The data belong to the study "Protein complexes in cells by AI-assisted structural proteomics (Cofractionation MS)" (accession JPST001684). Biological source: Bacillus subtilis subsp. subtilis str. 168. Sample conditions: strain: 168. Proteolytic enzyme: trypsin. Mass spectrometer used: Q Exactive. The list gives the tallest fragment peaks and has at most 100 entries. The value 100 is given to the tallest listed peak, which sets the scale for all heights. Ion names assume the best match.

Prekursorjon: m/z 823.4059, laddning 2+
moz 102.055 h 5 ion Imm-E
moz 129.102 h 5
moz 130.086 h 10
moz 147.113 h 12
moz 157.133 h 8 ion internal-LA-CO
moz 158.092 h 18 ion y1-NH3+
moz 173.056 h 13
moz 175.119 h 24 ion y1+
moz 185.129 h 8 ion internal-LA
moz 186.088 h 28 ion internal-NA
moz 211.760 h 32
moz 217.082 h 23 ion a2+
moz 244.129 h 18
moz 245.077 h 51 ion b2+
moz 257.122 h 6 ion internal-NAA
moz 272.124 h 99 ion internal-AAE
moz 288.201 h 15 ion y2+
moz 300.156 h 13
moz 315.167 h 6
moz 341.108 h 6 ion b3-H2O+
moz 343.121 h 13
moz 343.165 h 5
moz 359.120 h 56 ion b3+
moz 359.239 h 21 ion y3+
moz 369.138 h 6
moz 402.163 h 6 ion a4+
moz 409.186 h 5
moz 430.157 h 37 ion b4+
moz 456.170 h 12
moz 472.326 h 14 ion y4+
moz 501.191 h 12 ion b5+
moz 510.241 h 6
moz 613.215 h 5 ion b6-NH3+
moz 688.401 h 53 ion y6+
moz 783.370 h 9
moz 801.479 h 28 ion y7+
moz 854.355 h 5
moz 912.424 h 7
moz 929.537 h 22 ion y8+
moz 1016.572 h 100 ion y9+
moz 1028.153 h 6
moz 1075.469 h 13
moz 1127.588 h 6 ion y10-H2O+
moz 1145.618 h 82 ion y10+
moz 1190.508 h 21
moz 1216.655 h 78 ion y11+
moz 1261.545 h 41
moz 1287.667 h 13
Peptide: DENAAESQISELALR
Probability correct: 0.99
Not ruled out: none close
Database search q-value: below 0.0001 | From protein: RsbT co-antagonist protein RsbRA (rsbRA, P42409) | Measured neutral mass: 1644.797 Da | Residues whose order the peaks leave open: D1-E2, S10-E11